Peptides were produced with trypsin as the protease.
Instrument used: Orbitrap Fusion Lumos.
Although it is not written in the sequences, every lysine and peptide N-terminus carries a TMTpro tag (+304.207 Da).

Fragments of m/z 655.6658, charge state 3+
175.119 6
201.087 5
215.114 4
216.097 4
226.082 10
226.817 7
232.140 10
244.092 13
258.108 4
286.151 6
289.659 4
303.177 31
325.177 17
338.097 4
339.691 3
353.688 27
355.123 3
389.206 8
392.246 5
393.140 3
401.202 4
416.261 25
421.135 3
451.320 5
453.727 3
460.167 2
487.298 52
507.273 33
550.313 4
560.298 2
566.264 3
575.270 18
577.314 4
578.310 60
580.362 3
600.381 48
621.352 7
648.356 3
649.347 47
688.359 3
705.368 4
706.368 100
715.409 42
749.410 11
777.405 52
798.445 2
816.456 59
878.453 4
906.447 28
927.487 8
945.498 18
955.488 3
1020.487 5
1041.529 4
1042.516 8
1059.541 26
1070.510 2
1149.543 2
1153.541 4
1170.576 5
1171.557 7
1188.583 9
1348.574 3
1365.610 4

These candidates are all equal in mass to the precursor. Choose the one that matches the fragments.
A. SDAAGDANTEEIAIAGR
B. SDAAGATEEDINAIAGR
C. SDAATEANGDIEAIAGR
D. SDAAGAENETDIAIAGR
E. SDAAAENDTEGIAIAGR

Best fit: D
The number of matched b and y ions is 12 for A, 13 for B, 9 for C, 21 for D and 11 for E.

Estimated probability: 0.99
Matched peaks: y1+ = 175.119 | y2+ = 232.140 | y3+ = 303.177 | y4+ = 416.261 | y5+ = 487.298 | y6+ = 600.381 | y7+ = 715.409 | y8+ = 816.456 | y9+ = 945.498 | y10+ = 1059.541 | y11+ = 1188.583 | b1+ = 392.246 | b2+ = 507.273 | b3+ = 578.310 | b4+ = 649.347 | b5+ = 706.368 | b6+ = 777.405 | b7+ = 906.447 | b8+ = 1020.487 | b9+ = 1149.543 | b11+ = 1365.610 | y2-NH3+ = 215.114 | y3-NH3+ = 286.151 | y8-H2O+ = 798.445 | y9-H2O+ = 927.487 | y10-H2O+ = 1041.529 | y10-NH3+ = 1042.516 | y11-H2O+ = 1170.576 | y11-NH3+ = 1171.557 | b3-H2O+ = 560.298 | b5-H2O+ = 688.359 | b11-NH3+ = 1348.574 | a3+ = 550.313 | a4+ = 621.352 | a6+ = 749.410 | a7+ = 878.453 | AE internal = 201.087 | EN-CO internal = 216.097 | EN-H2O internal = 226.082 | EN internal = 244.092 | DAA internal = 258.108 | TDIA internal = 401.202 | NETD internal = 460.167